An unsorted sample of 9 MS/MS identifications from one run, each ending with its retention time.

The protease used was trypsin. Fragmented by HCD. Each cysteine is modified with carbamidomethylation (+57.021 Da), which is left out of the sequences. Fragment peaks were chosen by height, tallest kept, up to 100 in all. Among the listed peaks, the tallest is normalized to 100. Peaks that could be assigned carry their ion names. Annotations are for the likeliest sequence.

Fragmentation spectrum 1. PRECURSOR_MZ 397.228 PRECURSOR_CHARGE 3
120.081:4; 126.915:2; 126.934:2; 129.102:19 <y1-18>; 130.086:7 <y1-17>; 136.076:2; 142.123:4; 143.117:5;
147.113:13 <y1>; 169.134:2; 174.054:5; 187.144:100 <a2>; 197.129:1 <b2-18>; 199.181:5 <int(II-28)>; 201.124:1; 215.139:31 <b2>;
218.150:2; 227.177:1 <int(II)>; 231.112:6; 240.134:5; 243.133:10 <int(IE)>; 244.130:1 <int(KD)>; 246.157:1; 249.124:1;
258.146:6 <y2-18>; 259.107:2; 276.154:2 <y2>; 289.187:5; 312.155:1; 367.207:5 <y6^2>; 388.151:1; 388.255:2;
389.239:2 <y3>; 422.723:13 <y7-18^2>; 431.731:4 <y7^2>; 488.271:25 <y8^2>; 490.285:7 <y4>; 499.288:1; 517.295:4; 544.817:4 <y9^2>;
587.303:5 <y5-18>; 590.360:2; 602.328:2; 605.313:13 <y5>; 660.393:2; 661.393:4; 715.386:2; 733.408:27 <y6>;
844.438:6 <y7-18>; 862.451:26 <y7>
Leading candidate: TIIEKDTLEK
Estimated probability: 99%
Eluted at 15.1 min

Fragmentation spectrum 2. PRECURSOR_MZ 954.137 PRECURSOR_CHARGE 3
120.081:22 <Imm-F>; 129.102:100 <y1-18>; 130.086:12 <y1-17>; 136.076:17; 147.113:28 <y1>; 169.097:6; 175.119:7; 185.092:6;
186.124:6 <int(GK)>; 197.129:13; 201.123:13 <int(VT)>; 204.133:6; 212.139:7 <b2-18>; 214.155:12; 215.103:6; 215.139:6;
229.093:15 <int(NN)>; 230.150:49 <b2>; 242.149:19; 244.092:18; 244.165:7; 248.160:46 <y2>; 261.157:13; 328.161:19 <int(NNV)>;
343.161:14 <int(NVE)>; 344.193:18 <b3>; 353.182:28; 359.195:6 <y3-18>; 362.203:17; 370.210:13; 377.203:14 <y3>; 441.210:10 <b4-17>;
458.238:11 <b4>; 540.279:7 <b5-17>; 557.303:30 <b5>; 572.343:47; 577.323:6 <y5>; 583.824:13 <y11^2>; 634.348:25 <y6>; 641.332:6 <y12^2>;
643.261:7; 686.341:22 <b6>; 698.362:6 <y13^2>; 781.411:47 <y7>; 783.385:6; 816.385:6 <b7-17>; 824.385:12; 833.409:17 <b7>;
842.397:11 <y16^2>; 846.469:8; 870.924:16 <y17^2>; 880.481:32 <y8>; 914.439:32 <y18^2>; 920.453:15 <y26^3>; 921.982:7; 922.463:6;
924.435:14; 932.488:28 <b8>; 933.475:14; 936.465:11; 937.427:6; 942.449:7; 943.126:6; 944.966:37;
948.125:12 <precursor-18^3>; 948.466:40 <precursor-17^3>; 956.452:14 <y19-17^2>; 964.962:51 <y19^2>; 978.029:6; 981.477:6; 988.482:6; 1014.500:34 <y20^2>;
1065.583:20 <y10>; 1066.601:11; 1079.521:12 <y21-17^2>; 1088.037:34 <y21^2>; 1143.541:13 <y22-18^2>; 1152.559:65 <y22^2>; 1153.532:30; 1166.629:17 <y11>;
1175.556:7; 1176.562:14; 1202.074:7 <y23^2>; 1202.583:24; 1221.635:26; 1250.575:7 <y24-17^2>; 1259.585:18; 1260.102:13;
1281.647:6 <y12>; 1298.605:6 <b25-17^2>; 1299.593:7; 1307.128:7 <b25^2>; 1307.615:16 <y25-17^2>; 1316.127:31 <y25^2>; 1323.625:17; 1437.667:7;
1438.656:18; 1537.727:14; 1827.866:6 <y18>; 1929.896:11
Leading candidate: TKNNVEFVTSGSSNNDTGKVFGSLETK
Estimated probability: 99%
Probable co-eluting peptide: QLQVDFSNESWPITGGK, 2+, precursor 953.47. Ions: 204.133 (y2) | 242.149 (b2) | 261.157 (y3) | 362.203 (y4) | 370.210 (b3) | 572.343 (y6) | 1437.667 (y13)
Eluted at 57.0 min

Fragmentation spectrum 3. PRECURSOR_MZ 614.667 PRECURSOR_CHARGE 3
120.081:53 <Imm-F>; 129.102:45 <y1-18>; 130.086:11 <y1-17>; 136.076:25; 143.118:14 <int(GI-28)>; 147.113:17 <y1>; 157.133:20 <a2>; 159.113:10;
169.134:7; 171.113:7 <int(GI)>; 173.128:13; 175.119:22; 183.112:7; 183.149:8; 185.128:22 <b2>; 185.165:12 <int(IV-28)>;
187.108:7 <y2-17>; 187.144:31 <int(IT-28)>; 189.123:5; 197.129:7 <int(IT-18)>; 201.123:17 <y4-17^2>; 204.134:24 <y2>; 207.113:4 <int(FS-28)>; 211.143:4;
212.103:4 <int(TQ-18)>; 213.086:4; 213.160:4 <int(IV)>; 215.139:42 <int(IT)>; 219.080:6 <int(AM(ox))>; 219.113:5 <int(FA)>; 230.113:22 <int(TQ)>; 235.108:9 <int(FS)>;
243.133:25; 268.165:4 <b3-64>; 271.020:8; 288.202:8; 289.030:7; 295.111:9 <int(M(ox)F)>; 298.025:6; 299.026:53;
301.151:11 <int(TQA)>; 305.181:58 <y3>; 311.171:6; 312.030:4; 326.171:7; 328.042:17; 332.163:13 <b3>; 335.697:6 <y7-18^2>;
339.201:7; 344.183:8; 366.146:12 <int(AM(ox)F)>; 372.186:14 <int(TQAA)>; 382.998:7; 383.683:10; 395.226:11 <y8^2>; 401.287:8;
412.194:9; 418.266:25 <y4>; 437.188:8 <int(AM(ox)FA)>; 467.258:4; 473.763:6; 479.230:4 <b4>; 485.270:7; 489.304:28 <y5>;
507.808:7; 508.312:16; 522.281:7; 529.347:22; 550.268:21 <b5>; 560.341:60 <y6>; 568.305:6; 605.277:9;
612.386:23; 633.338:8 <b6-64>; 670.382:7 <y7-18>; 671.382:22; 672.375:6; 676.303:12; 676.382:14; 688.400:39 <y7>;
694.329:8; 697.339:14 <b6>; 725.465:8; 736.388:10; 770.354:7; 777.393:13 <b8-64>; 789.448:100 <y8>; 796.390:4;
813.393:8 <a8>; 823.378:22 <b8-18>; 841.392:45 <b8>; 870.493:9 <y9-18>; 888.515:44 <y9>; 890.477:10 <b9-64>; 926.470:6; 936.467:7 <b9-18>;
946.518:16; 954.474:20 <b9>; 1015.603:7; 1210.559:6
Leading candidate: LAM(ox)FAFSGIVTQAAITGK
Estimated probability: 99%
Eluted at 66.7 min

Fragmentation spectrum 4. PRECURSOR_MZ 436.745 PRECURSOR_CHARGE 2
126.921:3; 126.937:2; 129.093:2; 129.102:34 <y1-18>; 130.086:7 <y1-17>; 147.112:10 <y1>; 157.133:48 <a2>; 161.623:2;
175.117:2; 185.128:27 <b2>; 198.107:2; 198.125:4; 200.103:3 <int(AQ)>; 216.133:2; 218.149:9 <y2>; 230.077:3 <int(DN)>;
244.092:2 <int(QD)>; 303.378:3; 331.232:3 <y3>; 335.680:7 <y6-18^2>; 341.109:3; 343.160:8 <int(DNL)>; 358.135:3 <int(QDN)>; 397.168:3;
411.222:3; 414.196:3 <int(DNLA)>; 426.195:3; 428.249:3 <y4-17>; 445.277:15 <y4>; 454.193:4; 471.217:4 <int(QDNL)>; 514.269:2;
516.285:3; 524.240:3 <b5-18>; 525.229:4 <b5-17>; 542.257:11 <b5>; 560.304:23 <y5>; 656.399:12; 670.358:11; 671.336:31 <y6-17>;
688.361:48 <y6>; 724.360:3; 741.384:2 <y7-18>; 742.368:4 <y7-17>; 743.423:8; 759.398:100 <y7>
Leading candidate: IAQDNLAK
Estimated probability: 99%
Eluted at 7.2 min

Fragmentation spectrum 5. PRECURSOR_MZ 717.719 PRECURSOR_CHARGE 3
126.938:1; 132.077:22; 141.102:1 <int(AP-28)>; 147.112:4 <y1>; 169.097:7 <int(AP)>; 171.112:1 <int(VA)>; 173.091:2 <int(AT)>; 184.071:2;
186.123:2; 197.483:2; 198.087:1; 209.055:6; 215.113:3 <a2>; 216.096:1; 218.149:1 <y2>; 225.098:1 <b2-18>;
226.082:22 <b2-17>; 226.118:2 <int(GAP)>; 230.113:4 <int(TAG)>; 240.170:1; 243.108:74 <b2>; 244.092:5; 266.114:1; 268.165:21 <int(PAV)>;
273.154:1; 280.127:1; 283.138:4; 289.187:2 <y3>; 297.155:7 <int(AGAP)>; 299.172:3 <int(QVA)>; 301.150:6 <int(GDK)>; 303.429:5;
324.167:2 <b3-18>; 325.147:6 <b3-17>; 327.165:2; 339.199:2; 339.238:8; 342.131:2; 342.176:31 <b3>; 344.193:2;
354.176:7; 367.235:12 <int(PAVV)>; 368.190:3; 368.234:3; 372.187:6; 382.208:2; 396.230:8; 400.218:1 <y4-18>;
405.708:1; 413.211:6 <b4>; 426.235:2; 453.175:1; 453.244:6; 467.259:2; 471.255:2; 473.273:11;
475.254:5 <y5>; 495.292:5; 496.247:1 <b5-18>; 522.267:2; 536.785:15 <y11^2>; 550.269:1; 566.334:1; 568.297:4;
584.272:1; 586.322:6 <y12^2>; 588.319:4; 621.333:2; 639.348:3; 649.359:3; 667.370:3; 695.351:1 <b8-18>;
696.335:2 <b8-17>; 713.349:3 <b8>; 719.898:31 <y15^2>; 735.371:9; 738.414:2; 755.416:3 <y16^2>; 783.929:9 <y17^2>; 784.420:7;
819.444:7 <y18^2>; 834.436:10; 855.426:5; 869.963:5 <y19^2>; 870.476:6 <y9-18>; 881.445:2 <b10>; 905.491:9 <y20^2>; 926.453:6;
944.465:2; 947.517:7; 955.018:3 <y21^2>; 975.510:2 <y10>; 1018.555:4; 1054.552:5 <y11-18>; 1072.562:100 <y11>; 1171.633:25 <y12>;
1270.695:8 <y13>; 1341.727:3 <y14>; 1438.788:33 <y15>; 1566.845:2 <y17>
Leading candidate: NQVATAGAPAVVPSGDKIGEAAK
Estimated probability: 99%
Eluted at 35.5 min

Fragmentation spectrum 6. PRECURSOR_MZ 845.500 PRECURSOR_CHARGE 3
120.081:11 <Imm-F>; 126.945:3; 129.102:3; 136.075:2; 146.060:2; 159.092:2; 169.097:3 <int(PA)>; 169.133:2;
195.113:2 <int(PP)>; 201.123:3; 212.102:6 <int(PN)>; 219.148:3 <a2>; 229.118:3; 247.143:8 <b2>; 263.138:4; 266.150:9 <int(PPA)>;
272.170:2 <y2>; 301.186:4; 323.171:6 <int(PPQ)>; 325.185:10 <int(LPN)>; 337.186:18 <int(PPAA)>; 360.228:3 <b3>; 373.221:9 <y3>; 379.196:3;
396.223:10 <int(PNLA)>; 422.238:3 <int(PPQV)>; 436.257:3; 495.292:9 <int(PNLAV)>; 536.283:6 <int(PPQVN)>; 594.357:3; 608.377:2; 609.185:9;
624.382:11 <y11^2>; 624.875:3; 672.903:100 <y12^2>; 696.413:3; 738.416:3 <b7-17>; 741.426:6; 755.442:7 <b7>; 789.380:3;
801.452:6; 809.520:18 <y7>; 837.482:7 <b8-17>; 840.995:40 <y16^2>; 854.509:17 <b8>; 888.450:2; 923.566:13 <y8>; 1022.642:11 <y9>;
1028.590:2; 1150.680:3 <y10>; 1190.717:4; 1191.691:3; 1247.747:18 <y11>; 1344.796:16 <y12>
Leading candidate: VFLPNLAVPPAAPPQVNPLLLTPR
Estimated probability: 99%
Eluted at 80.5 min

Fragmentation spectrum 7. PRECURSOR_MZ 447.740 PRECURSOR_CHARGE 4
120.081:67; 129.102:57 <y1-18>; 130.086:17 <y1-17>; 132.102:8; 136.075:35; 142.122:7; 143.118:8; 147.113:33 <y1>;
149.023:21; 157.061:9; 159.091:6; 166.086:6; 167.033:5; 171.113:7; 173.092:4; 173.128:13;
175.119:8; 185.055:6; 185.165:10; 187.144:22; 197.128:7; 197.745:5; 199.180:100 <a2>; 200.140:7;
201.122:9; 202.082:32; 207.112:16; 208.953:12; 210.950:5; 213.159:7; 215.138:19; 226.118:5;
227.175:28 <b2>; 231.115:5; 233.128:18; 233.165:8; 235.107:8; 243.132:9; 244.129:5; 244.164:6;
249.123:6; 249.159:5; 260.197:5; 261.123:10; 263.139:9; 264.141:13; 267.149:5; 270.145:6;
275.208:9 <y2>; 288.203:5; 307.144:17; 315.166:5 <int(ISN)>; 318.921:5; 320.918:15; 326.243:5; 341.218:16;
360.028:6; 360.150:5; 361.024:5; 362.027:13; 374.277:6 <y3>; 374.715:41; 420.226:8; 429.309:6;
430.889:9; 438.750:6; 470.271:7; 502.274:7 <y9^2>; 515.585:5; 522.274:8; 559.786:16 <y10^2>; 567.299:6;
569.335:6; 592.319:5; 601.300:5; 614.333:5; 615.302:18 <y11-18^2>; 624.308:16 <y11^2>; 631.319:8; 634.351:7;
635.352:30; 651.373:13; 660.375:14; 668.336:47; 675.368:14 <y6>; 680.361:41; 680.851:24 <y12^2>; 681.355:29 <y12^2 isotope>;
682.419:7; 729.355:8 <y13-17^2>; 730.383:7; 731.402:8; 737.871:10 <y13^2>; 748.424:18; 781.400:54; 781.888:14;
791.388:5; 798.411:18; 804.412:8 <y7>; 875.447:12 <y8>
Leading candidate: IISNLEDKAEGDEVKK
Estimated probability: 99%
Eluted at 35.2 min

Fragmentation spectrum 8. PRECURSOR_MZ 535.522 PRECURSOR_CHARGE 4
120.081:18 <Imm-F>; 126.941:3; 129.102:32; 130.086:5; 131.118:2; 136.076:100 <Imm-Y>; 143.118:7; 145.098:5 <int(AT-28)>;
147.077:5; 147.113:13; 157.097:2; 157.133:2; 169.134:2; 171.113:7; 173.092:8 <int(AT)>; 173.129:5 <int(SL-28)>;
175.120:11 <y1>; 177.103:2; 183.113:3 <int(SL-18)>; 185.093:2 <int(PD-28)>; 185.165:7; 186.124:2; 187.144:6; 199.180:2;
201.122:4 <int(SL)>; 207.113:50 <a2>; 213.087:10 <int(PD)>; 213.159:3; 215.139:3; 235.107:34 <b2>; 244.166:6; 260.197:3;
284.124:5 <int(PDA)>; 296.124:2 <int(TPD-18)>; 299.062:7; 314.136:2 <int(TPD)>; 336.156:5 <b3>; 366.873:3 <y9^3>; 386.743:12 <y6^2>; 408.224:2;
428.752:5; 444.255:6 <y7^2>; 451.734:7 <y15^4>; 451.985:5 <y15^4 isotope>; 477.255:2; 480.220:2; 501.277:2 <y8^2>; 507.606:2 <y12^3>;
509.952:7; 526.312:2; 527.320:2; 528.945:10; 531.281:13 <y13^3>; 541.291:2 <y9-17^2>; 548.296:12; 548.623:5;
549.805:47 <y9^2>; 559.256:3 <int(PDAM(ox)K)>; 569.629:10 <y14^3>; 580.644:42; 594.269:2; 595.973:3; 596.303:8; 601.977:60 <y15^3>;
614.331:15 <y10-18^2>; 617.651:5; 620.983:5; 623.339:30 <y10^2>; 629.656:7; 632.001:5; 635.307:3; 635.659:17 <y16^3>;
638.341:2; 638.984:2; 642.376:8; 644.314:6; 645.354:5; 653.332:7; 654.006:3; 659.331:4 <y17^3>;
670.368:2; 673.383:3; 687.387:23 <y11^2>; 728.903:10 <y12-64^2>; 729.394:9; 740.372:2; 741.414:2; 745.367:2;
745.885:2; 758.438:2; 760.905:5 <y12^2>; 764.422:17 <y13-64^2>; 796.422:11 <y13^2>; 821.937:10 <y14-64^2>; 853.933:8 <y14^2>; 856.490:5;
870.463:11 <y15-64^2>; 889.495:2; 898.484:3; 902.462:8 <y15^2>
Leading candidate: YATPDAM(ox)KFPNDRLQSLR
Estimated probability: 99%
Eluted at 53.4 min

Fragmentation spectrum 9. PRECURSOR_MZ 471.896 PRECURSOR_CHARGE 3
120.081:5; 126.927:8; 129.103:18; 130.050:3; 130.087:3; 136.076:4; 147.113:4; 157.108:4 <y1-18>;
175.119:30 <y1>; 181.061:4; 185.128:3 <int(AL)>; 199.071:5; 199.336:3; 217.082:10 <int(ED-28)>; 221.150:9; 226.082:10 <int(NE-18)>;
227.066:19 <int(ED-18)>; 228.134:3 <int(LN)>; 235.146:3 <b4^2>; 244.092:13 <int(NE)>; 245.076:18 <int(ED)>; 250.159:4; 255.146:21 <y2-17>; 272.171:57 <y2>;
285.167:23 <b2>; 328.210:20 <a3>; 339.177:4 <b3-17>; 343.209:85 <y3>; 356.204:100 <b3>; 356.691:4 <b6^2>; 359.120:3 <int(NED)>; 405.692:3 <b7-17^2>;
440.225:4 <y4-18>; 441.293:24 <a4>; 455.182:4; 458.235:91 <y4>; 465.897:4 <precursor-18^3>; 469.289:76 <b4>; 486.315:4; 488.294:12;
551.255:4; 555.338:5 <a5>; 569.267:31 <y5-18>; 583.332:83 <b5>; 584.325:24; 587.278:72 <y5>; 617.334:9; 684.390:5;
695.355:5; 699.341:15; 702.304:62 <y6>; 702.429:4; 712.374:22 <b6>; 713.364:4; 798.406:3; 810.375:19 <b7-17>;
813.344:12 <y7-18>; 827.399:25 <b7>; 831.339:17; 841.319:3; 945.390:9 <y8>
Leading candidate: RQALNEDEDAPR
Estimated probability: 99%
Eluted at 5.6 min